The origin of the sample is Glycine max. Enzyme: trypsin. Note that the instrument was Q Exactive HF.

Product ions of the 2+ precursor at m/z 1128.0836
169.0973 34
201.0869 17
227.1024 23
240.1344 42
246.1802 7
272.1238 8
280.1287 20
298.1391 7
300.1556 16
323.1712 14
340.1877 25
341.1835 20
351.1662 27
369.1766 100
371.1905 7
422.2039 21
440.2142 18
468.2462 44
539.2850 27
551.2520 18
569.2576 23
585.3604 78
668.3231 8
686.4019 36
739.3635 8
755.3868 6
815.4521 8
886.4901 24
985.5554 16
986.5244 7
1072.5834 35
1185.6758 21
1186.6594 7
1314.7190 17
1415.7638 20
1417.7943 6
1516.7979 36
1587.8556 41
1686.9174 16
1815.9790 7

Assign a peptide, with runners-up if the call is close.
EAPAAEVATTELSVAETPEIVK
Confidence: 99%

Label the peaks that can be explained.
369.1766,b4
585.3604,y5
468.2462,internal-PAAEV
240.1344,internal-APA
1587.8556,y15
686.4019,y6
1516.7979,y14
1072.5834,y10
169.0973,internal-AP
351.1662,b4-H2O
539.2850,internal-PAAEVA
340.1877,internal-PEI
886.4901,y8
569.2576,b6
227.1024,internal-PE
422.2039,b5-H2O
1185.6758,y11
341.1835,a4
1415.7638,y13
280.1287,b3-H2O
551.2520,b6-H2O
440.2142,b5
1314.7190,y12
201.0869,b2
1686.9174,y16
300.1556,internal-AEV
985.5554,y9
739.3635,b8
668.3231,b7
272.1238,internal-AAE
815.4521,y7
298.1391,b3
371.1905,internal-AAEV
246.1802,y2
1815.9790,y17

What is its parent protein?
Cyanobacterial aminoacyl-tRNA synthetase CAAD domain-containing protein (LOC100306676, I1NCR6), residues 62 to 83 (not unique: other genes encoding it, 1).

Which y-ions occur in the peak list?
y2, y5, y6, y7, y8, y9, y10, y11, y12, y13, y14, y15, y16 and y17.

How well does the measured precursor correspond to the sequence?
-2.4 ppm, based on a calculated m/z of 1128.0863.

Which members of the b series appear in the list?
b2, b3, b4, b5, b6, b7 and b8.